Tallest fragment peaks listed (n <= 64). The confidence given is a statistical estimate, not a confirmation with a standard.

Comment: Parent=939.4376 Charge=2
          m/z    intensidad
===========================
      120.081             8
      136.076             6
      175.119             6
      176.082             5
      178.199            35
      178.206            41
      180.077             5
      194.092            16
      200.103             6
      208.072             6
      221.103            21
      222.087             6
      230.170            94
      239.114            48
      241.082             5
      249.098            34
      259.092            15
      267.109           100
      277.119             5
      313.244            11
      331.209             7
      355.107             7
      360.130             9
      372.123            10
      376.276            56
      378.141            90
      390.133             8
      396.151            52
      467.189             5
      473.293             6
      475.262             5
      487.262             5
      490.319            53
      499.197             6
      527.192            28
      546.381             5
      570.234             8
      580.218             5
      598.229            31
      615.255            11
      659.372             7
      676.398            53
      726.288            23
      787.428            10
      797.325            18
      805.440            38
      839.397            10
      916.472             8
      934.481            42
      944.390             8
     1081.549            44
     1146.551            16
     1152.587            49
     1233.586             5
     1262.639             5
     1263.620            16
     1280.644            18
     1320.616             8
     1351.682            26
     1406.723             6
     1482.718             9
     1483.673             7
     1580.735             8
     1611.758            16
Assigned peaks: y1 376.276 | y2 490.319 | y3 676.398 | y4 805.440 | y5 934.481 | y6 1081.549 | y7 1152.587 | y8 1280.644 | y9 1351.682 | y10 1482.718 | y11 1611.758 | b2 267.109 | b3 396.151 | b4 527.192 | b5 598.229 | b6 726.288 | b7 797.325 | b8 944.390 | y2-NH3 473.293 | y3-NH3 659.372 | y4-H2O 787.428 | y5-H2O 916.472 | y8-H2O 1262.639 | y8-NH3 1263.620 | b2-H2O 249.098 | b3-H2O 378.141 | b5-H2O 580.218 | a2 239.114 | a4 499.197 | a5 570.234 | int AQ 200.103 | int EE-H2O 241.082 | int EE 259.092 | int FE 277.119 | int EEM-H2O 372.123 | int EEM 390.133 | immonium F 120.081 | intact tag 230.170
Sequence: HEEMAQAFEEWNK(tmt), 99%
Modified residues: a TMT 6/10/11-plex tag on K13
Elemental formula: C80[13C]4H121N20[15N]O26S
Calculated monoisotopic mass: 1876.8617 Da
Error: -0.6 ppm
Explained intensity: 80%
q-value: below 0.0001
Observed mass: 1876.861 Da
Order taken from the database: H1-E2

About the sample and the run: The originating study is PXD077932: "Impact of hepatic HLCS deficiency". Sample source (organism): Mus musculus. Recorded for this sample: run type: fraction series; material: liver; genotype: Hlcs floxed; time: 24 h fasted; tmt mix: eGFP-injected control and iCre-injected Hlcs liver knockout; fraction: 24. The protein sample was treated with trypsin for digestion. The measurements used Orbitrap Fusion Lumos as the mass spectrometer and HCD for fragmentation.